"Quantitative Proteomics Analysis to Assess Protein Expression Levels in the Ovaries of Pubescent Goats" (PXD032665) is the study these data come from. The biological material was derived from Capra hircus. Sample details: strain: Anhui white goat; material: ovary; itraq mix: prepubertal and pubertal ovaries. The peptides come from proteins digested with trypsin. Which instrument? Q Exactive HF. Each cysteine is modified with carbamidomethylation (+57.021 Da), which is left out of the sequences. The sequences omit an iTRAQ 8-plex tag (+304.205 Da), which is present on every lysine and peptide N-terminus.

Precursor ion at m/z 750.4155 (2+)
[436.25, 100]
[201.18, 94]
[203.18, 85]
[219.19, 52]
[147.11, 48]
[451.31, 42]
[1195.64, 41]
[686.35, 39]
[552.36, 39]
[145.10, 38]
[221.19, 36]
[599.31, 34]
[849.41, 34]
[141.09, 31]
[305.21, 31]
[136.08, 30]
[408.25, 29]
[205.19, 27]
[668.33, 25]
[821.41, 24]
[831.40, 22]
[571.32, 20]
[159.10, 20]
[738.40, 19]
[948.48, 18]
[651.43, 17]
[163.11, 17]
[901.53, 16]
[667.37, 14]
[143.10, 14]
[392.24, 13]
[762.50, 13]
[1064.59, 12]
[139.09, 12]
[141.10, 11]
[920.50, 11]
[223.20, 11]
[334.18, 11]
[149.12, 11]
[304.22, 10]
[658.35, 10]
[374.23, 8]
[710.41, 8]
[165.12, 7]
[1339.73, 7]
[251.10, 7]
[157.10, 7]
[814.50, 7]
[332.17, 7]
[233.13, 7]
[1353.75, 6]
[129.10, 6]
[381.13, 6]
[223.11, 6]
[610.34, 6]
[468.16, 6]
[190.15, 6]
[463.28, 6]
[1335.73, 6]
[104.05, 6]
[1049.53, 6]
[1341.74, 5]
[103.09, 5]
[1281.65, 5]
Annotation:
451.31,y1
552.36,y2
651.43,y3
814.50,y4
901.53,y5
1064.59,y6
436.25,b1
599.31,b2
686.35,b3
849.41,b4
948.48,b5
1049.53,b6
668.33,b3-H2O
831.40,b4-H2O
408.25,a1
571.32,a2
658.35,a3
821.41,a4
104.05,imm M
136.08,imm Y
Candidates:
1. MYSYVTK - very strong
Formula: C55[13C]14H110N14[15N]2O18S | Monoisotopic mass: 1498.8315 Da | Precursor error: -10.0 ppm | Share of listed intensity explained: 40% | Cleavages seen: 6 of 6 | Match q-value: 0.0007